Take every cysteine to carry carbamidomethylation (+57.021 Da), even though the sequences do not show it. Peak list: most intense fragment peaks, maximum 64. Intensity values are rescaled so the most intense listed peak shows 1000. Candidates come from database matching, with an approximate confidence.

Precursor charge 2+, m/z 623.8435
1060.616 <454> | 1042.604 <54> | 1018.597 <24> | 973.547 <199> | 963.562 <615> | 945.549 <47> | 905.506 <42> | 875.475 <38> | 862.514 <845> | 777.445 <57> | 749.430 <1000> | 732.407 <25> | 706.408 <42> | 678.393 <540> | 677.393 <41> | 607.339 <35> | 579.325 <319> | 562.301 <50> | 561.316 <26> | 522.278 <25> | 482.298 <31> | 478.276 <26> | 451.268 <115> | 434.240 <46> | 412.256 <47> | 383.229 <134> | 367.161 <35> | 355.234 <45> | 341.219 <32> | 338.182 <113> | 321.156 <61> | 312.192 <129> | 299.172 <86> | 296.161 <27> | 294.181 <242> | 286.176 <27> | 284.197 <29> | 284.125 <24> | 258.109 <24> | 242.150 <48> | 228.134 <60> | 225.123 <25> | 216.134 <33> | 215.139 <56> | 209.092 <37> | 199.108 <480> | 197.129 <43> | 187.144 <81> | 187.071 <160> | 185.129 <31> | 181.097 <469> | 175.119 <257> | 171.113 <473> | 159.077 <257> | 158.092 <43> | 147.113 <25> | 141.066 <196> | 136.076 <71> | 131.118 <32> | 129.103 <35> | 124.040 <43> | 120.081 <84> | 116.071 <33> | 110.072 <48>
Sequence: GEPTLAVQLYR - 0.99
Modifications: none; Chemical formula: C56H91N15O17; Calculated mass: 1245.6717 Da; Mass error: +0.6 ppm; Matched intensity: 86%; Order not shown by the fragments: G1-E2
Peaks accounted for: y1 175.119, y2 338.182, y3 451.268, y4 579.325, y5 678.393, y6 749.430, y7 862.514, y8 963.562, y9 1060.616, b2 187.071, b3 284.125, y1-NH3 158.092, y2-NH3 321.156, y3-NH3 434.240, y4-H2O 561.316, y4-NH3 562.301, y6-NH3 732.407, y8-H2O 945.549, y9-H2O 1042.604, b4-H2O 367.161, a2 159.077, internal-AV 171.113, internal-PT-H2O 181.097, internal-LA 185.129, internal-TL-CO 187.144, internal-TL-H2O 197.129, internal-PT 199.108, internal-TL 215.139, internal-VQ 228.134, internal-QL 242.150, internal-LAV 284.197, internal-TLA 286.176, internal-PTL-H2O 294.181, internal-AVQ 299.172, internal-PTL 312.192, internal-VQL 341.219, internal-PTLA 383.229, internal-LAVQ 412.256, internal-PTLAV 482.298, imm Y 136.076

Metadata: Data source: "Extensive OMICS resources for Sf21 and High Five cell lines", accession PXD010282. The study's record names Spodoptera frugiperda and Trichoplusia ni. Recorded for this sample: strain: Sf21; material: cells; extract: tryptic peptides, high pH reversed-phase prefractionated; method: MaxQuant Andromeda peak list, HCD FTMS. The protease here was trypsin. Processing: isotope clusters collapsed and converted to charge 1; other peaks left as measured.